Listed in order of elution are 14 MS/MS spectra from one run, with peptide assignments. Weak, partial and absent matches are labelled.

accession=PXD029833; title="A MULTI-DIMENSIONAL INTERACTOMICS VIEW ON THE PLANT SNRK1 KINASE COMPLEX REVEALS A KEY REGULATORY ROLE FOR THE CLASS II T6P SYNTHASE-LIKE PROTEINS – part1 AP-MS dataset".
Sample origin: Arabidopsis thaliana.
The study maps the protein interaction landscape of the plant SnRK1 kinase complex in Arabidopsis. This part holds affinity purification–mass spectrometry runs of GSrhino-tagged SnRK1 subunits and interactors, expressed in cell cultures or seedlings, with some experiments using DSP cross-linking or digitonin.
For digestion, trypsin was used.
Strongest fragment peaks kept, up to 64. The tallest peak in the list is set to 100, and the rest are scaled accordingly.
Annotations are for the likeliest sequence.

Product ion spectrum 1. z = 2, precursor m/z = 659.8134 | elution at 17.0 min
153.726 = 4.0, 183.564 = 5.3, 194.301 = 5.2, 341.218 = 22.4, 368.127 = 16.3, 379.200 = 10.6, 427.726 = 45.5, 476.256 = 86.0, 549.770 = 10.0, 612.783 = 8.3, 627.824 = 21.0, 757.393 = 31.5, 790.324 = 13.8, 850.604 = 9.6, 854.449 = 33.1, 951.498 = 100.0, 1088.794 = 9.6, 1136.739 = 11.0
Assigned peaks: 757.393 (y7); 379.200 (y7++); 854.449 (y8 +P); 427.726 (y8++); 951.498 (y9 +P); 476.256 (y9++); 549.770 (y10++ +M[Oxidation]); 368.127 (b3 +YGM[Oxidation])
Putative IDs:
1. YGM[Oxidation]PPPGSQVNR | 90%
Elemental formula: C56H87N17O18S
Precursor error: -1.0 ppm
Explained intensity: 75%
Bonds covered: 4 of 11
Cleavage: one end was not made by the enzyme

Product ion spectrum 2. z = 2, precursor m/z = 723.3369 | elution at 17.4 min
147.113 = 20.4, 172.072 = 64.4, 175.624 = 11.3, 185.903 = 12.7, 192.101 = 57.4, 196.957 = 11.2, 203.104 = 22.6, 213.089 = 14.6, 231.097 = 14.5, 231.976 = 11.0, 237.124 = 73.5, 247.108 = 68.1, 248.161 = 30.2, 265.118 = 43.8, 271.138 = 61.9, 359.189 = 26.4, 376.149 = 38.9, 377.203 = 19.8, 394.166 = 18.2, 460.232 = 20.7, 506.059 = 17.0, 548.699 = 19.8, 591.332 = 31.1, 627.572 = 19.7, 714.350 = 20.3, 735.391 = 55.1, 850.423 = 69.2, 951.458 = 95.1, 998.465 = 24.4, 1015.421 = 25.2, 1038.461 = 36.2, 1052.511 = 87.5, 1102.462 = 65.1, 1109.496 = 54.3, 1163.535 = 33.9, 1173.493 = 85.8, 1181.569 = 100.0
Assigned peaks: 147.113 (y1 +K); 248.161 (y2 +T); 377.203 (y3 +E); 591.332 (y5 +TI); 735.391 (y7 +GS); 850.423 (y8 +D); 951.458 (y9 +T); 1052.511 (y10 +T); 1181.569 (y11 +E); 265.118 (b2 +YT); 394.166 (b3 +E); 359.189 (y3-H2O); 1163.535 (y11-H2O); 247.108 (b2-H2O); 376.149 (b3-H2O); 237.124 (a2); 203.104 (int. TT); 213.089 (int. TE-H2O); 231.097 (int. TE)
Putative IDs:
1. YTETTDGSTIETK | 99%
Elemental formula: C60H96N14O27
Precursor error: +1.6 ppm
Explained intensity: 58%
Bonds covered: 9 of 12
Cleavage: one end was not made by the enzyme

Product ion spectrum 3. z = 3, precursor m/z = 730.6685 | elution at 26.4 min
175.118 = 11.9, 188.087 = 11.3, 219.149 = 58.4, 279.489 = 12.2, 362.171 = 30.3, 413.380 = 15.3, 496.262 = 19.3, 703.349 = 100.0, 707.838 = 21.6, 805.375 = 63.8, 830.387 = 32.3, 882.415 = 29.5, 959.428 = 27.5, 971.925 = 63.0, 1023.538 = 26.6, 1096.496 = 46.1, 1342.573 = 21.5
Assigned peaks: 175.118 (y1 +R); 496.262 (y4 +PHS); 830.387 (y7 +YGN); 959.428 (y8 +E); 1096.496 (y9 +H); 805.375 (y14++); 971.925 (y17++ +DAM[Oxidation]); 362.171 (b3 +VFD); 1342.573 (b12-NH3); 219.149 (a2)
Putative IDs:
1. VFDAM[Oxidation]NASQIHEYGNPHSR selected as M+1 | 90%
Elemental formula: C93H137N29O31S
Explained intensity: 63%
Bonds covered: 8 of 18

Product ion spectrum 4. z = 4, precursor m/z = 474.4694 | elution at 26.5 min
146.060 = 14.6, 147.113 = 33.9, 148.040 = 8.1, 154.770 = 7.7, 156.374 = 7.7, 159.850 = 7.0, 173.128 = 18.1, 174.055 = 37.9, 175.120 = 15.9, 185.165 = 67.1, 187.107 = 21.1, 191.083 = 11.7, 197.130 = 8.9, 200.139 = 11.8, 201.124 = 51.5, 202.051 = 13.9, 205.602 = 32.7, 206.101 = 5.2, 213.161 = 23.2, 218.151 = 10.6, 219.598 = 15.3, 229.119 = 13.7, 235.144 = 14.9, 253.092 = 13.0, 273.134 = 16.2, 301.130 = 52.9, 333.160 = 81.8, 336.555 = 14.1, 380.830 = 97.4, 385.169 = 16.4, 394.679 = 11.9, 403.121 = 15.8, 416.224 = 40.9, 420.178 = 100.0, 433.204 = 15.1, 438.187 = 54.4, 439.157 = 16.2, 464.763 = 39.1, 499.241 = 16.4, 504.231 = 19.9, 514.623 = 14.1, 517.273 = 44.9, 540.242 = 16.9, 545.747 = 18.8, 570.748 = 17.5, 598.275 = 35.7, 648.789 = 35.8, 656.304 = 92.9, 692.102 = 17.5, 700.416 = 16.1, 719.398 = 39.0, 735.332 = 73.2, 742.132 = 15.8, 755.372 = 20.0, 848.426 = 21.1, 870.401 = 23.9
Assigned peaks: 147.113 (y1 +K); 218.151 (y2 +A); 656.304 (y5 +GYW[Dioxidation]); 755.372 (y6 +V); 870.401 (y7 +D); 504.231 (y8++ +H); 598.275 (y10++ +ST); 301.130 (b2 +HY); 438.187 (b3 +H); 219.598 (b3++); 570.748 (b9++); 380.830 (b9+++); 648.789 (b11++ +VG); 200.139 (y2-H2O); 201.124 (y2-NH3); 545.747 (y9-H2O++); 420.178 (b3-H2O); 385.169 (b6-H2O++); 273.134 (a2); 187.107 (int. VS); 253.092 (int. HD)
Putative IDs:
1. HYHYVSTHDVGYW[Dioxidation]AK | 85%
2. other | 15%
Elemental formula: C88H115N23O25
Precursor error: +2.7 ppm
Explained intensity: 48%
Bonds covered: 10 of 14

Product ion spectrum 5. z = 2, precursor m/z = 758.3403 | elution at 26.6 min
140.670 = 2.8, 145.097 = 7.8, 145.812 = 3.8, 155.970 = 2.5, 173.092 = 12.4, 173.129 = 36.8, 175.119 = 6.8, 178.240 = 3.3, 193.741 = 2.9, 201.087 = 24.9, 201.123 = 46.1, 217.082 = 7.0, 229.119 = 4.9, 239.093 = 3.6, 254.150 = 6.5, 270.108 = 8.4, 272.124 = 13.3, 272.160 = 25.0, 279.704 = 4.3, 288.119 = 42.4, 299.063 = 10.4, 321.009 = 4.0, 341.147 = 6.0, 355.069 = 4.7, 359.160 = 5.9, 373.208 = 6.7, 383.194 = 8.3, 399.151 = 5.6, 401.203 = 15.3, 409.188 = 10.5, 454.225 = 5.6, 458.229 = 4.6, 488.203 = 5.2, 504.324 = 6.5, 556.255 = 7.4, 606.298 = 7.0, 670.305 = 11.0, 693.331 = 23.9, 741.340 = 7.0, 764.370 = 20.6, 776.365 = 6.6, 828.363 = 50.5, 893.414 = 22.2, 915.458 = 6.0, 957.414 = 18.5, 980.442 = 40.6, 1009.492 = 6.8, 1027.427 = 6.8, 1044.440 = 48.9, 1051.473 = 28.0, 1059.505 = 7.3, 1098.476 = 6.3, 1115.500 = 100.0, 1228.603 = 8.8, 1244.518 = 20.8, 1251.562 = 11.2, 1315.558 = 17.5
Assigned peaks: 175.119 (y1 +R); 409.188 (y3 +SM[Oxidation]); 556.255 (y4 +F); 670.305 (y5 +N); 828.363 (y7 +AS); 957.414 (y8 +E); 1044.440 (y9 +S); 1244.518 (y11 +EA); 1315.558 (y12 +A); 201.123 (b2 +SL); 272.160 (b3 +A); 401.203 (b4 +E); 606.298 (y5-CH4SO); 693.331 (y6-CH4SO); 764.370 (y7-CH4SO); 893.414 (y8-CH4SO); 980.442 (y9-CH4SO); 1027.427 (y9-NH3); 1051.473 (y10-CH4SO); 1251.562 (y12-CH4SO); 254.150 (b3-H2O); 383.194 (b4-H2O); 454.225 (b5-H2O); 741.340 (b8-H2O); 173.129 (a2); 373.208 (a4); 173.092 (int. AE-CO); 201.087 (int. AE); 217.082 (int. SE); 270.108 (int. EAS-H2O); 272.124 (int. AEA); 288.119 (int. EAS)
Putative IDs:
1. SLAEASEASNFSM[Oxidation]R | 99%
Elemental formula: C61H98N18O25S
Precursor error: -0.7 ppm
Explained intensity: 73%
Bonds covered: 10 of 13
From protein: Probable alpha,alpha-trehalose-phosphate synthase [UDP-forming] 7 (TPS7, Q9LMI0)
Residues: 832-845
Cleavage: one end was not made by the enzyme

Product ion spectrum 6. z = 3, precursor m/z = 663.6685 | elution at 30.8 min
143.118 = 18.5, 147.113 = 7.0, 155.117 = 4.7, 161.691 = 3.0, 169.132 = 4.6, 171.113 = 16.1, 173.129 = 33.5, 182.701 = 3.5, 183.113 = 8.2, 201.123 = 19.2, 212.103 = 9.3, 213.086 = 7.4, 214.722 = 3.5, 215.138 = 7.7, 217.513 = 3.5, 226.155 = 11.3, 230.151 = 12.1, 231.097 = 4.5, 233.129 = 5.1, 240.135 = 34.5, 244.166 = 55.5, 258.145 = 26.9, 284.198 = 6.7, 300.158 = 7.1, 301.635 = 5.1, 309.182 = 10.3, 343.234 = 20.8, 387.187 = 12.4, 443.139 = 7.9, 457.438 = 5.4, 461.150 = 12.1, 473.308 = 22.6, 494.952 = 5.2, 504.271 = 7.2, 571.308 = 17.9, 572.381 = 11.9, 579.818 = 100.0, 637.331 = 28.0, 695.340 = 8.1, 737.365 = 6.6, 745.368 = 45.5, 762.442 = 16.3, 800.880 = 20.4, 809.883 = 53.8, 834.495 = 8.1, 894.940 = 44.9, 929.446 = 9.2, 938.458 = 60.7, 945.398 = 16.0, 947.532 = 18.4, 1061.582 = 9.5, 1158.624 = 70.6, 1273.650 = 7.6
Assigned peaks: 147.113 (y1 +K); 244.166 (y2 +P); 473.308 (y4 +TK); 572.381 (y5 +V); 947.532 (y9); 1061.582 (y10 +N); 1158.624 (y11 +P); 579.818 (y11++); 1273.650 (y12 +D); 637.331 (y12++); 745.368 (y14++ +TD); 809.883 (y15++ +E); 894.940 (y17++ +GL); 938.458 (y18++ +S); 201.123 (b2 +LS); 258.145 (b3 +G); 226.155 (y2-H2O); 571.308 (y11-NH3++); 800.880 (y15-H2O++); 929.446 (y18-H2O++); 183.113 (b2-H2O); 240.135 (b3-H2O); 173.129 (a2); 230.151 (a3); 143.118 (int. GL-CO); 171.113 (int. GL); 212.103 (int. PN); 213.086 (int. DP); 231.097 (int. ET); 300.158 (int. GLE); 387.187 (int. SGLE); 461.150 (int. ETDD)
Putative IDs:
1. LSGLETDDPNGGAW[Trp->Kynurenin]VTKPK | 90%
Elemental formula: C86H137N23O31
Precursor error: -0.7 ppm
Explained intensity: 84%
Bonds covered: 13 of 18

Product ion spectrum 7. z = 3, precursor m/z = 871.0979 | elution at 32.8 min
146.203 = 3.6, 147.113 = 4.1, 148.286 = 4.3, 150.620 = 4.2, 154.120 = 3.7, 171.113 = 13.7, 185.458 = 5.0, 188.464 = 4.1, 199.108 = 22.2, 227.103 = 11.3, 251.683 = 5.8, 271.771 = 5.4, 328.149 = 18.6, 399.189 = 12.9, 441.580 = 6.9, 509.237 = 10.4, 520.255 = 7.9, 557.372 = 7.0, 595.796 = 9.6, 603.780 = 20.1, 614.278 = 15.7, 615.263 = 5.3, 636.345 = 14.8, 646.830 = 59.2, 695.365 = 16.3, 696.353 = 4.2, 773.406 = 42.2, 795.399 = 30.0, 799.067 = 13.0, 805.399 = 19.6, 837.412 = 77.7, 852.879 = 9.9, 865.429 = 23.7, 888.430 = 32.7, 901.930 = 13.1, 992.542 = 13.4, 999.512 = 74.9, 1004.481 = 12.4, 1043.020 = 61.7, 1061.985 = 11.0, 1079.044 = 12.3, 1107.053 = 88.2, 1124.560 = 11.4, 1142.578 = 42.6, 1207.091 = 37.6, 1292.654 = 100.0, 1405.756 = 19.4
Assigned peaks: 636.345 (y6); 773.406 (y7 +H); 888.430 (y8 +D); 1124.560 (y10 +HV); 1292.654 (y12 +PA); 646.830 (y12++); 1405.756 (y13 +I); 999.512 (y18++); 1043.020 (y19++ +S); 1107.053 (y21++ +GA); 1142.578 (y22++ +A); 1207.091 (y23++ +E); 837.412 (y24+++ +P); 199.108 (b2 +TP); 328.149 (b3 +E); 399.189 (b4 +A); 614.278 (b7 +GAS); 1004.481 (b11); 603.780 (b12++ +W[Oxidation]); 795.399 (y14-H2O++); 509.237 (b6-H2O); 171.113 (a2); 865.429 (parent-NH3+++); 227.103 (int. PE); 520.255 (int. PAHVD)
Putative IDs:
1. TPEAGASPVGHW[Oxidation]IPAHVDHYGLGAR | 70%
2. other | 30%

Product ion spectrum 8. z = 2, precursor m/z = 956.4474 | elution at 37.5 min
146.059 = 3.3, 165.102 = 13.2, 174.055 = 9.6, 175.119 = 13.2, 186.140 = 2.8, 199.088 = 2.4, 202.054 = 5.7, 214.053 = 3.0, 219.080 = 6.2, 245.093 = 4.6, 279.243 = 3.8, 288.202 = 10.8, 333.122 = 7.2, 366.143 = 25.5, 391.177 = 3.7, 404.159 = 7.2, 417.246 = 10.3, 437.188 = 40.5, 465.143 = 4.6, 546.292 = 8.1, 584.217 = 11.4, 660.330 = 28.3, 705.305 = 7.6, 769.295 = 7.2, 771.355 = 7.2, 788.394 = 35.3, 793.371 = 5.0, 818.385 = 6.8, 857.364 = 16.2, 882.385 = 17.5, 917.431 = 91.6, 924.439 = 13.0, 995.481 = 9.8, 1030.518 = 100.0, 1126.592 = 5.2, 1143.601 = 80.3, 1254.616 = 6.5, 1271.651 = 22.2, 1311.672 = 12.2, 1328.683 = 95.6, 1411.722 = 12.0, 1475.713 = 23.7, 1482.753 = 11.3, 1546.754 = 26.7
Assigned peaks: 175.119 (y1 +R); 288.202 (y2 +L); 417.246 (y3 +E); 546.292 (y4 +E); 660.330 (y5 +N); 788.394 (y6 +Q); 917.431 (y7 +E); 1030.518 (y8 +L); 1143.601 (y9 +L); 1271.651 (y10 +Q); 1328.683 (y11 +G); 1475.713 (y12 +M[Oxidation]); 1546.754 (y13 +A); 366.143 (b2 +FW[Dioxidation]); 437.188 (b3 +A); 584.217 (b4 +M[Oxidation]); 769.295 (b6 +GQ); 882.385 (b7 +L); 995.481 (b8 +L); 771.355 (y6-NH3); 1126.592 (y9-NH3); 1254.616 (y10-NH3); 1311.672 (y11-NH3); 1411.722 (y12-CH4SO); 1482.753 (y13-CH4SO); 705.305 (b6-CH4SO); 818.385 (b7-CH4SO); 219.080 (int. AM[Oxidation]); 333.122 (int. M[Oxidation]GQ); 404.159 (int. AM[Oxidation]GQ)
Putative IDs:
1. FW[Dioxidation]AM[Oxidation]GQLLEQNEELR | 90%
Elemental formula: C83H126N22O28S
Precursor error: -1.6 ppm
Explained intensity: 89%
Bonds covered: 13 of 14

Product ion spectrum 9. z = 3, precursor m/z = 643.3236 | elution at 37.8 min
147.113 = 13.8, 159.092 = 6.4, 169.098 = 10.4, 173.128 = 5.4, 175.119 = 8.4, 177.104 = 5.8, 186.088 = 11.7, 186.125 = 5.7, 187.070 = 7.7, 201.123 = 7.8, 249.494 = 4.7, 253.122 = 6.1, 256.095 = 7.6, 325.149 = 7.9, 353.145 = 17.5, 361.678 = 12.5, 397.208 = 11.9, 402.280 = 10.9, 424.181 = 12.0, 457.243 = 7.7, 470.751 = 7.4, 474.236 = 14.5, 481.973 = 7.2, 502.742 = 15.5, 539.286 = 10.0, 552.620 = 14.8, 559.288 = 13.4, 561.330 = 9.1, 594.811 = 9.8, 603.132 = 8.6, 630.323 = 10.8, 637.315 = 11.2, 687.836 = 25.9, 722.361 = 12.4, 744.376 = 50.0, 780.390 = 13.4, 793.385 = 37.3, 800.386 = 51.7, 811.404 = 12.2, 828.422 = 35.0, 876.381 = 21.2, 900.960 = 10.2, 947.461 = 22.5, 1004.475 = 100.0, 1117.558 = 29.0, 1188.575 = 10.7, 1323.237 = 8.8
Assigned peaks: 147.113 (y1 +K); 402.280 (y3 +VR); 800.386 (y7); 947.461 (y8 +F); 474.236 (y8++); 1004.475 (y9 +G); 502.742 (y9++); 1117.558 (y10 +L); 559.288 (y10++); 594.811 (y11++ +A); 630.323 (y12++ +A); 687.836 (y13++ +D); 744.376 (y14++ +L); 828.422 (y16++ +PA); 552.620 (y16+++); 186.088 (b2 +QG); 811.404 (b9); 256.095 (b3-NH3); 353.145 (b4-NH3); 424.181 (b5-NH3); 722.361 (b8-H2O); 793.385 (b9-H2O); 637.315 (parent-H2O+++); 169.098 (int. PA); 187.070 (int. DA); 397.208 (int. PALD); 539.286 (int. PALDAA)
Putative IDs:
1. QGSPALDAALGFGED[Dehydrated]DVRK | 40%
2. QGSPALDAALGFGEDD[Dehydrated]VRK | 40%
3. QGSPALDAALGFGE[Dehydrated]DDVRK | 15%

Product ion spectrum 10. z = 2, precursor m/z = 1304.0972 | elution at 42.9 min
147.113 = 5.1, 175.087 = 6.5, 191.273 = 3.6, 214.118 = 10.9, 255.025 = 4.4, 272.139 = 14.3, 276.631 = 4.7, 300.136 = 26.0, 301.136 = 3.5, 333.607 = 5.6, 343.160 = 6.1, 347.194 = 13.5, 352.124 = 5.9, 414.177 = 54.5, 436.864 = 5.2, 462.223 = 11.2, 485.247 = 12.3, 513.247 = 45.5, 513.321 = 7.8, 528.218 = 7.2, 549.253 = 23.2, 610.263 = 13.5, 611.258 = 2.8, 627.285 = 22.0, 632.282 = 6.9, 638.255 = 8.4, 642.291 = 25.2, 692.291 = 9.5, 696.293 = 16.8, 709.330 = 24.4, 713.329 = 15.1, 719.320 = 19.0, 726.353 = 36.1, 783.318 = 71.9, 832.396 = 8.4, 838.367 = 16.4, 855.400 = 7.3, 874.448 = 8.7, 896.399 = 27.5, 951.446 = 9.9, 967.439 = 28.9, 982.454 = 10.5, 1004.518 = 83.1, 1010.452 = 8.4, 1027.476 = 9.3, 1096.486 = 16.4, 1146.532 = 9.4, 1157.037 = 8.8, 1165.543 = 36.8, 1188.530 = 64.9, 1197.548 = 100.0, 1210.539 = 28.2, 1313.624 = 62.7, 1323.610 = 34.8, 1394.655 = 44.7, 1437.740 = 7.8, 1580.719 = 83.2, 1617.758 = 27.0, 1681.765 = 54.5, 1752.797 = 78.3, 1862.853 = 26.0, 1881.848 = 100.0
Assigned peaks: 147.113 (y1 +K); 347.194 (y3 +AE); 462.223 (y4 +D); 549.253 (y5 +S); 696.293 (y6 +M[Oxidation]); 783.318 (y7 +S); 896.399 (y8 +L); 967.439 (y9 +A); 1096.486 (y10 +E); 1210.539 (y11 +N); 1323.610 (y12 +L); 1394.655 (y13 +A); 1580.719 (y15 +GE); 1681.765 (y16 +T); 1752.797 (y17 +A); 1881.848 (y18 +E); 1197.548 (y22++); 214.118 (b2 +VN); 513.247 (b4 +PW[Oxidation]); 627.285 (b5 +N); 726.353 (b6 +V); 855.400 (b7 +E); 1027.476 (b9 +AT); 719.320 (y7-CH4SO); 1146.532 (y11-CH4SO); 1617.758 (y16-CH4SO); 982.454 (y19-NH3++); 1165.543 (y22-CH4SO++); 1188.530 (y22-H2O++); 610.263 (b5-NH3); 709.330 (b6-NH3); 838.367 (b7-NH3); 1010.452 (b9-NH3); 272.139 (int. PW[Oxidation]-CO); 300.136 (int. PW[Oxidation]); 343.160 (int. NVE); 414.177 (int. NPW[Oxidation]); 528.218 (int. NPW[Oxidation]N); 642.291 (int. PW[Oxidation]NVE); 713.329 (int. PW[Oxidation]NVEA)
Putative IDs:
1. VNPW[Oxidation]NVEATGEALNEALSM[Oxidation]SDAEK | 70%
2. VNP[Oxidation]WNVEATGEALNEALSM[Oxidation]SDAEK | 5%
3. other | 25%

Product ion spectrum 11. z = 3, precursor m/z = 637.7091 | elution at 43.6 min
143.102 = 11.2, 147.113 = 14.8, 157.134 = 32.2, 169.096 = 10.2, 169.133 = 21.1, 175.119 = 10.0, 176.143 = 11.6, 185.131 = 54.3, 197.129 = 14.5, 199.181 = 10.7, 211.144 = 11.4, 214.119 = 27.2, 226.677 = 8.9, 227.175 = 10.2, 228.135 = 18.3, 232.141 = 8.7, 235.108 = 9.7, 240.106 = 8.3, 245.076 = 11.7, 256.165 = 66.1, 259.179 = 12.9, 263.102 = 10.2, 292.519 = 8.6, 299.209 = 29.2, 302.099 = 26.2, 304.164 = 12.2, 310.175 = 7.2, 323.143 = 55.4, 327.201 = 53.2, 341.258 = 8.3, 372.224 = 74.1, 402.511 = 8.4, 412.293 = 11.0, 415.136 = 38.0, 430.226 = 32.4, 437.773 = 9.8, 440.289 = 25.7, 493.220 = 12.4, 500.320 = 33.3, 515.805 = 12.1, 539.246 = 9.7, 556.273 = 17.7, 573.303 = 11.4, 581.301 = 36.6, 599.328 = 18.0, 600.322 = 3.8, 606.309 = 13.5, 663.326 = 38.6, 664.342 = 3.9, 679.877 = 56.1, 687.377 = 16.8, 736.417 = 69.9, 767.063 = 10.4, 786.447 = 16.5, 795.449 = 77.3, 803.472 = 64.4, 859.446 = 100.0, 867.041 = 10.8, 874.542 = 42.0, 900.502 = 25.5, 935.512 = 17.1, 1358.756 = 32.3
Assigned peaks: 147.113 (y1 +K); 372.224 (y4 +PGA); 500.320 (y5 +K); 803.472 (y7 +W[Trp->Kynurenin]I); 515.805 (y9++ +NI); 1358.756 (y13); 679.877 (y13++); 736.417 (y14++ +L); 185.131 (b2 +LA); 256.165 (b3 +A); 327.201 (b4 +A); 440.289 (b5 +I); 786.447 (y7-NH3); 157.134 (a2); 299.209 (a4); 412.293 (a5); 214.119 (int. AAA); 228.135 (int. LGG)
Putative IDs:
1. LAAAILGGVDNIW[Trp->Kynurenin]IKPGAK | 90%
Elemental formula: C88H147N23O24
Precursor error: +3.4 ppm
Explained intensity: 45%
Bonds covered: 10 of 18

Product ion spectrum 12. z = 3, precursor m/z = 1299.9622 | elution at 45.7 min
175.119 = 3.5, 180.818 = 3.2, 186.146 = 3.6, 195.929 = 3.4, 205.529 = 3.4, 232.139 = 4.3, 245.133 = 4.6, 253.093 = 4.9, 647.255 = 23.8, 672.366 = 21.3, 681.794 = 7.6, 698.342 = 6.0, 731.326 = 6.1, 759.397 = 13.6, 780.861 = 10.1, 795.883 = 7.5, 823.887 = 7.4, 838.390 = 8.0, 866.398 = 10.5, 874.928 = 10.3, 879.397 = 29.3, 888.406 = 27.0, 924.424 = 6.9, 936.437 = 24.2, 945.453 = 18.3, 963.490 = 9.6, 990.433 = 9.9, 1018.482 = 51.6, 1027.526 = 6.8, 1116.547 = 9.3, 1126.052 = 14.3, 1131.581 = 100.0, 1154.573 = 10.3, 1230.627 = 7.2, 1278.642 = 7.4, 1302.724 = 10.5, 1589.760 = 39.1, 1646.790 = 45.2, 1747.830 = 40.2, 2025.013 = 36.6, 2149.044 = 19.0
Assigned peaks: 175.119 (y1 +R); 232.139 (y2 +G); 672.366 (y6); 759.397 (y7 +S); 963.490 (y9 +GF); 1131.581 (y11 +PA); 1589.760 (y15); 1646.790 (y16 +G); 823.887 (y16++); 1747.830 (y17 +T); 253.093 (b2 +HD); 647.255 (b5 +EHQ); 990.433 (b8 +PFV); 681.794 (b13++); 731.326 (b14++ +V); 780.861 (b15++ +V); 888.406 (b17++ +NT); 1018.482 (b19++ +IF); 2149.044 (b20 +I); 879.397 (b17-H2O++); 936.437 (b18-NH3++); 1116.547 (b21-H2O++)
Putative IDs:
1. HDEHQPFVSGNGGVVNTIFITGPDM[Oxidation]VPAGFSPETLGR selected as M+2 | 95%
Elemental formula: C172H259N47O55S
Explained intensity: 74%
Bonds covered: 17 of 36

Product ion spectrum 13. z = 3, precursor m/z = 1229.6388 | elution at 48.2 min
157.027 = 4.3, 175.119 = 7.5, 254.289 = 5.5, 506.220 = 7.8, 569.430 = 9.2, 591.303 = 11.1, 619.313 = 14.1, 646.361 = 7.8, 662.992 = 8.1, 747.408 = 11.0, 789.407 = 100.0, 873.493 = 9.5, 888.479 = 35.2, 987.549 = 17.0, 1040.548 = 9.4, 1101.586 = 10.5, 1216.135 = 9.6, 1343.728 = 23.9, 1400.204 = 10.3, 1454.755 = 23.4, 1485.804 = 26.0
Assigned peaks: 175.119 (y1 +R); 591.303 (y5); 789.407 (y7 +PT); 888.479 (y8 +V); 987.549 (y9 +V); 1101.586 (y10 +N); 1343.728 (y12 +IE); 1485.804 (y14 +AA); 506.220 (b5); 619.313 (b6 +I); 747.408 (b7 +K)
Putative IDs:
1. VSGFDIKPPVESVVNLDM[Oxidation]NAAAAIENVVPTSLSER selected as M+2 | 80%
2. other | 20%

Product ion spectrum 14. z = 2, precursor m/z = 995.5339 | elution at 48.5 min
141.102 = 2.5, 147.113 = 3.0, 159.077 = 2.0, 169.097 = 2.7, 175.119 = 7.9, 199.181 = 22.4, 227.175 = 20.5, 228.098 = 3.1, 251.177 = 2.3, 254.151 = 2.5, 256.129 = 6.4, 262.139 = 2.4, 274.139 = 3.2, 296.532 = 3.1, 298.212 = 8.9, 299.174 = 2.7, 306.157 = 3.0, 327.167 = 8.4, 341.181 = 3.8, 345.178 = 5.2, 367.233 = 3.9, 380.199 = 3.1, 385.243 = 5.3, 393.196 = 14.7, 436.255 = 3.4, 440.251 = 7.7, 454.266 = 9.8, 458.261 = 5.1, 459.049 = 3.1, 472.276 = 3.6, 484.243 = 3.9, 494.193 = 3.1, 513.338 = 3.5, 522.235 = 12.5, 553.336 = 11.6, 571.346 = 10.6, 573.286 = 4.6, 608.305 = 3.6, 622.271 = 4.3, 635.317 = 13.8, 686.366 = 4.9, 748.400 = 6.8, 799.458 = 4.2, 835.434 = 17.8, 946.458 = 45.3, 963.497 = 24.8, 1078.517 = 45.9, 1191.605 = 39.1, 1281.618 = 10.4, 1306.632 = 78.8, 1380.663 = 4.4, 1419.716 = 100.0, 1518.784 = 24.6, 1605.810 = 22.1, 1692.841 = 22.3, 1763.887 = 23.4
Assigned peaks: 175.119 (y1 +R); 306.157 (y2 +M); 393.196 (y3 +S); 522.235 (y4 +E); 635.317 (y5 +L); 748.400 (y6 +L); 835.434 (y7 +S); 963.497 (y8 +Q); 1078.517 (y9 +D); 1191.605 (y10 +L); 1306.632 (y11 +D); 1419.716 (y12 +L); 1518.784 (y13 +V); 1605.810 (y14 +S); 1692.841 (y15 +S); 1763.887 (y16 +A); 227.175 (b2 +LI); 298.212 (b3 +A); 385.243 (b4 +S); 472.276 (b5 +S); 571.346 (b6 +V); 799.458 (b8 +LD); 946.458 (y8-NH3); 367.233 (b4-H2O); 454.266 (b5-H2O); 553.336 (b6-H2O); 199.181 (a2); 159.077 (int. AS); 256.129 (int. SSV-H2O); 274.139 (int. SSV); 345.178 (int. ASSV)
Putative IDs:
1. LIASSVLDLDQSLLESMR | 99%
Elemental formula: C85H148N22O30S
Precursor error: +4.0 ppm
Explained intensity: 86%
Bonds covered: 16 of 17
From protein: 26S proteasome non-ATPase regulatory subunit 6 homolog (RPN7, Q93Y35)
Residues: 55-72
Cleavage: one end was not made by the enzyme